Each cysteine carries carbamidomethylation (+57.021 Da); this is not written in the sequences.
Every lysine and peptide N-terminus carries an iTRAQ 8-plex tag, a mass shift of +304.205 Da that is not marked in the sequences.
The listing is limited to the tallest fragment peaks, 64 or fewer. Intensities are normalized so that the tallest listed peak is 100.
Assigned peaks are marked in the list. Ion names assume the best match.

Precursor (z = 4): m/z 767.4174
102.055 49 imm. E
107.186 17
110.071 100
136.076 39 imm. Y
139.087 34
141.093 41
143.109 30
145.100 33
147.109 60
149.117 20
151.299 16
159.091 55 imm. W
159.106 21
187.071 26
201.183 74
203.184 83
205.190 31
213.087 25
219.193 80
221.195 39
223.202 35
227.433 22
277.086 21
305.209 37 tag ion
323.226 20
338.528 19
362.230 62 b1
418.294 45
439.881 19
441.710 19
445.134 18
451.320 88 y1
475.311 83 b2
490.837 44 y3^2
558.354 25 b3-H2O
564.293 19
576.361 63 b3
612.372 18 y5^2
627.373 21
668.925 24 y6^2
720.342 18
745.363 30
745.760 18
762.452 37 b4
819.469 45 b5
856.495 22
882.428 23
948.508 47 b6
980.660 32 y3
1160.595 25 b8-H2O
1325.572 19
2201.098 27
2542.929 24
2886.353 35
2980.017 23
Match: GITWGEETLM(+15.99)EYLENPKK
Estimated confidence: 0.99
PTMs: oxidation on M10
Elemental formula: C117[13C]21H220N31[15N]3O41S
Precursor error: -3.5 ppm
Matched intensity: 39%
Backbone bonds with an ion: 10 of 17
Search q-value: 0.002
Order not shown by the fragments: E7-Y12, E14-N15, P16-K17

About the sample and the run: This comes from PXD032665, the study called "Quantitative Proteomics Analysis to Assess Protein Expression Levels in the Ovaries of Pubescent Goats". The specimen is from Capra hircus. Experimental condition: strain: Anhui white goat; material: ovary; itraq mix: prepubertal and pubertal ovaries. Proteins were proteolysed with trypsin. The instrument used was Q Exactive HF.